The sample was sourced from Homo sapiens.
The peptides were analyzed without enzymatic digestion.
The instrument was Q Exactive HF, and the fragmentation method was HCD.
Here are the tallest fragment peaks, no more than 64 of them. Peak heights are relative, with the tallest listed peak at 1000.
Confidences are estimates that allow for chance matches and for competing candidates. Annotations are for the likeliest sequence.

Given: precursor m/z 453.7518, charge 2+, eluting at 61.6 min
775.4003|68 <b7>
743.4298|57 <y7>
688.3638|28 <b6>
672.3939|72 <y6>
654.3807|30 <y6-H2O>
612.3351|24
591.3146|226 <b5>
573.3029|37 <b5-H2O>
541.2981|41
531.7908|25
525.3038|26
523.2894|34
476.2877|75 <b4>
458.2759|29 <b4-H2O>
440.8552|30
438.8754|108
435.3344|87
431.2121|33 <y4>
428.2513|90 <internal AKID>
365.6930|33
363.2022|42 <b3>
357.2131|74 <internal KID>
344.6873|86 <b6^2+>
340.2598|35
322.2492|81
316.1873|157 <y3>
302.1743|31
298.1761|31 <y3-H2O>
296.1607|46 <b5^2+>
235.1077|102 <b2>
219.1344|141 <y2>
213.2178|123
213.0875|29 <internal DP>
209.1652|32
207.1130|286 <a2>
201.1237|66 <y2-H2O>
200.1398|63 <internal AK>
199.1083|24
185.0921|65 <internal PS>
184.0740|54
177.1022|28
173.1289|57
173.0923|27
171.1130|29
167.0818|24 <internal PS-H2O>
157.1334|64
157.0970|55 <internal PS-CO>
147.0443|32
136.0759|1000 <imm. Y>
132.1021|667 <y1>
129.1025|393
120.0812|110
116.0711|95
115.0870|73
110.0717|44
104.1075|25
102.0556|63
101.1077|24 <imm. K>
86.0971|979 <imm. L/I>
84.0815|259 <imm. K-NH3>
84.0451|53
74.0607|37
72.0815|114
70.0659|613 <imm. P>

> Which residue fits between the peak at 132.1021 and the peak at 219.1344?
Measured gap 87.0323 versus residue mass 87.0320: a match to serine (S).

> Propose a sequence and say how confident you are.
  YAKIDPSL (secure)

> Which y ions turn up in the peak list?
y1, y2, y3, y4, y6 and y7.

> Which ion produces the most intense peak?
m/z 136.0759: imm. Y, the immonium ion of tyrosine.

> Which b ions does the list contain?
b2, b3, b4, b5, b6 and b7.